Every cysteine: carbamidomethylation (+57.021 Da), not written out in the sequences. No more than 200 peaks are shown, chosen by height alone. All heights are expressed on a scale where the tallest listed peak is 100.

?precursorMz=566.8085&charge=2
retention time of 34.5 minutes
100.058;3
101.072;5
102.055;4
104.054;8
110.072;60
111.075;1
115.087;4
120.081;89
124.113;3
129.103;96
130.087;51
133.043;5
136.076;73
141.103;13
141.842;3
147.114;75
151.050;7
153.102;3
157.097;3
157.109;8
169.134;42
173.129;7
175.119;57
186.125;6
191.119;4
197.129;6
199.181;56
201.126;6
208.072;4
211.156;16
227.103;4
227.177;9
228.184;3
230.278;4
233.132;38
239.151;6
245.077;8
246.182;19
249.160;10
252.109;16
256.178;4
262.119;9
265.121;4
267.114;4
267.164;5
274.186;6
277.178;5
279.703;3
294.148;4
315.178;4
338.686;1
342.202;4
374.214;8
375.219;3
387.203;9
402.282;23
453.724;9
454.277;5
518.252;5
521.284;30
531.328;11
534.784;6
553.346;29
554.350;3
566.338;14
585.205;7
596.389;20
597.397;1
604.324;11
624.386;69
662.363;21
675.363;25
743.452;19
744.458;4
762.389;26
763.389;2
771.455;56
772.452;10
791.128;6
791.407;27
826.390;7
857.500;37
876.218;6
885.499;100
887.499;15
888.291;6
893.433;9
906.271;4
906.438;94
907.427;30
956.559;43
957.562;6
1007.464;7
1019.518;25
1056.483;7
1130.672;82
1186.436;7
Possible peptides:
#1 LLDEMEKVR	near certain
Monoisotopic mass: 1131.5958 Da
Bond coverage: 8 of 8
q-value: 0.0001
Neutral mass: 1131.602 Da
Residues the ladder does not order: none
Fragment annotation:
imm(E): 102.055
imm(M): 104.054
y1-H2O: 157.109
y1: 175.119
a2: 199.181
b2: 227.177
y2: 274.186
b3: 342.202
y6-H2O++: 387.203
y3: 402.282
y7++: 453.724
y4: 531.328
y5: 662.363
y6: 791.407
y7: 906.438
y8: 1019.518
Further peaks fit a co-eluting peptide: RVPTVAFNVK (2+, m/z 565.84): y1 147.114, y2 246.182, b2 256.178, b4 454.277, b5 553.346, b6 624.386, b7 771.455, b8 885.499

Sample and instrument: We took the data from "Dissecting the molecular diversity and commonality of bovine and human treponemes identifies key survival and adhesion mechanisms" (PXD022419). Sample details: material: cell pellet. The sample was digested using trypsin. Recorded on Q Exactive.